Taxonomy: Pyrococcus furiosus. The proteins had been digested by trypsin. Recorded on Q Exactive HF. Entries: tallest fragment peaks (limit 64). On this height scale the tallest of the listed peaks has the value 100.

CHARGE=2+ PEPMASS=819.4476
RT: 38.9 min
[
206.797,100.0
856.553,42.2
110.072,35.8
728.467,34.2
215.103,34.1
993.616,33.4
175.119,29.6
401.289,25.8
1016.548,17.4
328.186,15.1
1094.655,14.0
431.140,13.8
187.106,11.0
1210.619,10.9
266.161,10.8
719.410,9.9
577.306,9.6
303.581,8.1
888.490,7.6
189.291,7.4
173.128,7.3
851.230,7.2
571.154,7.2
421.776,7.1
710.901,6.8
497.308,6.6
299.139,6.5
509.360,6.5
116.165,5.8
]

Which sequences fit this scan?
AEDDLTHKLVDIIR
ID confidence: firm, 99%

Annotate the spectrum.
175.119 (y1 +R); 401.289 (y3 +II); 728.467 (y6 +LVD); 856.553 (y7 +K); 993.616 (y8 +H); 497.308 (y8++); 1094.655 (y9 +T); 719.410 (y12++ +DDL); 431.140 (b4); 710.901 (y12-NH3++); 187.106 (int(VD-CO)); 215.103 (int(VD)); 266.161 (int(HK)); 328.186 (int(LVD)); 110.072 (immonium H)